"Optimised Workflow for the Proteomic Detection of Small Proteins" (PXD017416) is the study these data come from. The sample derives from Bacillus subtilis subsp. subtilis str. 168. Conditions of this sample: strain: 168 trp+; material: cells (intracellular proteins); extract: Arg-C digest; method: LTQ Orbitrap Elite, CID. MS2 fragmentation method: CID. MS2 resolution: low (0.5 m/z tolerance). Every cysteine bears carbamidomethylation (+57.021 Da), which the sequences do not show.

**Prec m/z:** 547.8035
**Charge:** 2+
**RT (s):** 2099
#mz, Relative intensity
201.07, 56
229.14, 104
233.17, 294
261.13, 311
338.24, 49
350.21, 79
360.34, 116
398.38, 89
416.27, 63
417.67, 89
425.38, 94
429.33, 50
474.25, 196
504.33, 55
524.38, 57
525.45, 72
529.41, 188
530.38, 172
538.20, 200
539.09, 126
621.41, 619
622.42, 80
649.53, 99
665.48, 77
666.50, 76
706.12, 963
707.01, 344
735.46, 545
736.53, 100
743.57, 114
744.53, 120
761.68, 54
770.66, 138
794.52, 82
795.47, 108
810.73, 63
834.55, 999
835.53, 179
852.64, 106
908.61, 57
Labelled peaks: {"a2": 233.17, "b2": 261.13, "y2": 338.24, "b3": 360.34, "y3": 425.38, "b4": 474.25, "y4": 524.38, "y5": 621.41, "y5 isotope": 622.42, "y6": 735.46, "y6 isotope": 736.53, "y7": 834.55, "y7 isotope": 835.53}
Best candidate: FIVNPVSYR
Match confidence: 0.99
Competing matches: none found
Mods: none; Calculated mass: 1093.5920 Da; Error: +0.4 ppm; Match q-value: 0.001; From protein: ATP phosphoribosyltransferase (hisG, O34520); Residues: 182-190; Observed mass: 1093.592 Da; Stretches of unproven order: F1-I2, Y8-R9